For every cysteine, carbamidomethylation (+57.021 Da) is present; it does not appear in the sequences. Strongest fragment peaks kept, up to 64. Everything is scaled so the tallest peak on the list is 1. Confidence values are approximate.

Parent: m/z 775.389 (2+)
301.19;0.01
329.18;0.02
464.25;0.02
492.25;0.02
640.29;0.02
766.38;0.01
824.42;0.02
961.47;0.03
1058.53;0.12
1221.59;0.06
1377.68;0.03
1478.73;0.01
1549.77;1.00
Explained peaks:
- 640.29: y5
- 824.42: y7 +AI
- 961.47: y8 +H
- 1058.53: y9 +P
- 1221.59: y10 +Y
- 1377.68: y12 +GV
- 1478.73: y13 +T
- 329.18: b4
- 492.25: b5 +Y
- 301.19: a4
- 464.25: a5
- 766.38: p-H2O^2
- 1549.77: p
Putative peptide: ATGVYPHAIYDQSK
Est. probability: 99%
Also possible: none close
PTMs: none
Molecular formula: C70H104N18O22
Monoisotopic mass: 1548.7573 Da
Share of listed intensity explained: 100%
Bond coverage: 7 of 13
From protein: Internal (Core) protein (A0A6M4B765)
Residues: 437-450
Precursor neutral mass: 1548.763 Da

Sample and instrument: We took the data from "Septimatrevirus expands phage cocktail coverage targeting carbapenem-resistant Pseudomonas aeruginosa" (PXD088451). Proteins were cut into peptides with trypsin. Measurements were performed with timsTOF HT as the instrument.